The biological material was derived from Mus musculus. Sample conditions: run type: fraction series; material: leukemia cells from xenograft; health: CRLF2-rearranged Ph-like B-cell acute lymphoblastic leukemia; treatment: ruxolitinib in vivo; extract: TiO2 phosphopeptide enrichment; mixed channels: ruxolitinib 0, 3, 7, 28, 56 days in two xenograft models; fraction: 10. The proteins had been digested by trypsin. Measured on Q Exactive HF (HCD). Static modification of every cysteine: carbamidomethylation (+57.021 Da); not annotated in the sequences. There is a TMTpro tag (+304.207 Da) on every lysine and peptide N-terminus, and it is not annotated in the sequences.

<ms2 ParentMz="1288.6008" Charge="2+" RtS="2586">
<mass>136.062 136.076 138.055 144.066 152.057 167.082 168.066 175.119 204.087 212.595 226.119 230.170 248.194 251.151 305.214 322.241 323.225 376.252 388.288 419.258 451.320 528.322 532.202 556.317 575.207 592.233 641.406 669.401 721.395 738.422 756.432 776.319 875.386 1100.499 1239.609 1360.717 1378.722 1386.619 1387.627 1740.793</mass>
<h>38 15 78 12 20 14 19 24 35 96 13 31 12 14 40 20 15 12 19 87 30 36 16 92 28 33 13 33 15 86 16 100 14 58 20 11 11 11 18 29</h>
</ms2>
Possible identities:
1) NHLS(+79.97)PQEGGATPQVPSPCCR (0.80)
2) NHLSPQEGGAT(+79.97)PQVPSPCCR (0.10)
Protein: Sentrin-specific protease 3 (Senp3, Q9EP97)
Location: 160-179
Measured neutral mass: 2575.187 Da
Annotation (top candidate): y1 (175.119) | y4 (592.233) | y6 (776.319) | y7 (875.386) | y9 (1100.499) | y13 (1386.619) | y16 (1740.793) | b1 (419.258) | b2 (556.317) | b3 (669.401) | y4-NH3 (575.207) | b4-H3PO4 (738.422) | a2 (528.322) | a3 (641.406) | p-H3PO4++ (1239.609) | int(PQ) (226.119) | int(HL) (251.151) | whole tag (305.214) | y13 M+1 (1387.627)